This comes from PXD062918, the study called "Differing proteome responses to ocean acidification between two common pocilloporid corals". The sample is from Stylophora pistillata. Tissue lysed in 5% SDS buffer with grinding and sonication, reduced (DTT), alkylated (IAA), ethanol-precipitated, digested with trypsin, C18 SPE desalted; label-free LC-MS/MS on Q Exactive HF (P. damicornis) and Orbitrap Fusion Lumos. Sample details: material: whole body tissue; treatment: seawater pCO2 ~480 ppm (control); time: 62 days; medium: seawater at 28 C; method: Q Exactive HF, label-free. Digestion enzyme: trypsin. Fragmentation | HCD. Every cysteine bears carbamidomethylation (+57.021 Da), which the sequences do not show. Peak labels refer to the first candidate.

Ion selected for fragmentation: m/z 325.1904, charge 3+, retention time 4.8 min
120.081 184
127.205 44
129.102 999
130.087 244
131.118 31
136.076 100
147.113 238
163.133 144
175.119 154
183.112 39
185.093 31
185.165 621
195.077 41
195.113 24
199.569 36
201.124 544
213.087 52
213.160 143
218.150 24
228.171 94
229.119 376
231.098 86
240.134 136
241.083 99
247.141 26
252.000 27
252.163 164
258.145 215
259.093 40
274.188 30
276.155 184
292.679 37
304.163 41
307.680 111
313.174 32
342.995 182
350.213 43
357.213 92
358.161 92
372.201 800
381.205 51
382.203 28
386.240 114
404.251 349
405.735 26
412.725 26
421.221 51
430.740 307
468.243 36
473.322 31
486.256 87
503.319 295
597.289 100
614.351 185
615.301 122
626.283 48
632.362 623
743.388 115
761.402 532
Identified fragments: y1 +K (147.113); y2 +E (276.155); y3 +K (404.251); y4 +V (503.319); y4++ (252.163); y5 +E (632.362); y6 +E (761.402); y6++ (381.205); y7++ +V (430.740); b2 +LV (213.160); y1-H2O (129.102); y1-NH3 (130.087); y2-H2O (258.145); y3-H2O (386.240); y5-H2O (614.351); y5-H2O++ (307.680); y6-H2O (743.388); y6-H2O++ (372.201); a2 (185.165); VE-CO internal (201.124); VK internal (228.171); VE internal (229.119); EE-CO internal (231.098); EE-H2O internal (241.083); EE internal (259.093); EVK internal (357.213); VEE internal (358.161); EEVK internal (486.256)
Sequences that fit: {"LVEEVKEK": "99%"}
Formula: C43H76N10O15; Theoretical neutral mass: 972.5492 Da; Precursor mass error: +0.2 ppm; Matched intensity: 80%; Cleavages seen: 7 of 7; Protein: 10-formyltetrahydrofolate dehydrogenase (aldh1l1, A0A2B4S6Y0); Position in protein: 386-393; Protein's organism: Stylophora pistillata; Observed mass: 972.549 Da; Residues the ladder does not order: none